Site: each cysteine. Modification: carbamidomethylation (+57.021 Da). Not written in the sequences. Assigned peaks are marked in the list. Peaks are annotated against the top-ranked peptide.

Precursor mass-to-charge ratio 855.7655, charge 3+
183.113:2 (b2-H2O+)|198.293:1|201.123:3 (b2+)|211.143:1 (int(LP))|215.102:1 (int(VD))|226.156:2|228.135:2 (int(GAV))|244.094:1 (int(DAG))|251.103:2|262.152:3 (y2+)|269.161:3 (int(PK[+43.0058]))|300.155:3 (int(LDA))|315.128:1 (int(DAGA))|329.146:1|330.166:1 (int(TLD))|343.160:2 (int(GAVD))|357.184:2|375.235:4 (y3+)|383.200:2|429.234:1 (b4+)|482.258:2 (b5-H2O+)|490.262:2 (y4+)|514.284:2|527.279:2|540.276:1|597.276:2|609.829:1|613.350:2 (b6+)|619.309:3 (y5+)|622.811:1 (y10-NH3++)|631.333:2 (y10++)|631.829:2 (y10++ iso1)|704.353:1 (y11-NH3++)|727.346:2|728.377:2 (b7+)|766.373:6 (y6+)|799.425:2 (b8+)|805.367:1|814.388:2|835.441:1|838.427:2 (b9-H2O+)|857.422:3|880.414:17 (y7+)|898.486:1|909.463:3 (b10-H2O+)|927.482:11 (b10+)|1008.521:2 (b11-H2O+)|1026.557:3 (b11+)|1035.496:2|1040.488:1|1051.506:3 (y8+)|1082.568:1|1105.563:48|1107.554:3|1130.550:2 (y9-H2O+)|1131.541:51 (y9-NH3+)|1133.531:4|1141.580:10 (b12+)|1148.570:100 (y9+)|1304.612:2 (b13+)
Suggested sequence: VTLDALDAGAVDYLPK[+43.0058]NFEDISR
Estimated probability: 90%
Molecular formula: C113H177N29O39; Calculated monoisotopic mass: 2564.2758 Da; Explained intensity: 74%; Bond coverage: 17 of 22; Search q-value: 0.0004; Neutral mass: 2564.275 Da; Residues the ladder does not order: V1-T2, L3-D4, A5-L6, G9-A10, S22-R23

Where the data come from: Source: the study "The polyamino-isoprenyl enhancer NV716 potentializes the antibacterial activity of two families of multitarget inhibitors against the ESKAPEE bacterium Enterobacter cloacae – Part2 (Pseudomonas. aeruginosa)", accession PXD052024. In terms of species, the sample is from Pseudomonas aeruginosa BWHPSA046. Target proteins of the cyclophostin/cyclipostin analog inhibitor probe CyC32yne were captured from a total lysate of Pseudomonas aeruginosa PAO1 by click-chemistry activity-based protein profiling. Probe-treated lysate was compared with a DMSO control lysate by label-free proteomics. For digestion, trypsin was used. Source instrument: Q Exactive Plus. Charge deconvolution was applied to those fragments whose charge was readable.